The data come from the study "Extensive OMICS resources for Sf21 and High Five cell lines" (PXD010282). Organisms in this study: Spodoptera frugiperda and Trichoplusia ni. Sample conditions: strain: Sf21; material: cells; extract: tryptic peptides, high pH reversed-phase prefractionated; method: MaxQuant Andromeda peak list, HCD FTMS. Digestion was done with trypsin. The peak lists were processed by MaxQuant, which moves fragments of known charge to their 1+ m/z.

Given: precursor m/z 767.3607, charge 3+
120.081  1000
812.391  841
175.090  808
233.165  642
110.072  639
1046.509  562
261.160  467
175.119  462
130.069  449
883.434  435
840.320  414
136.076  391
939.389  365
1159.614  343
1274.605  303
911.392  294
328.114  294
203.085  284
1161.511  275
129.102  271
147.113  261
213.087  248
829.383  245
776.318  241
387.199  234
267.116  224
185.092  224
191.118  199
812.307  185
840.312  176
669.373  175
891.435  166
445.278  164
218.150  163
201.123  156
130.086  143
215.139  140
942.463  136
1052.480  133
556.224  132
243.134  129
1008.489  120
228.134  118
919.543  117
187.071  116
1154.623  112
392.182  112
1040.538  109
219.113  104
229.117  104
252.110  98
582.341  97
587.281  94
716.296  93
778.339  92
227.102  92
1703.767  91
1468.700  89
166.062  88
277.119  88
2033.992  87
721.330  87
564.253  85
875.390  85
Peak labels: 110.072 H immonium, 129.102 y1-18, 130.086 y1-17, 136.076 Y immonium, 147.113 y1, 175.090 a2, 201.123 y2-17, 203.085 b2, 218.150 y2, 328.114 internal PDD, 392.182 internal IYD, 445.278 y4, 556.224 internal PDDLD, 582.341 y5, 669.373 y6, 1159.614 y10, 2033.992 y18-64
Best hit: MAPDDLDM[Oxidation]HVIYDVSHNIAK
Reliability: 0.90
Alternative assignments: none
Chemical formula: C99H154N26O33S2 | Calculated monoisotopic mass: 2299.0613 Da | Error: -0.4 ppm | Matched intensity: 29% | Bonds covered: 7 of 19 | Order taken from the database: M1-A2, P3-V10, I11-V14, N17-I18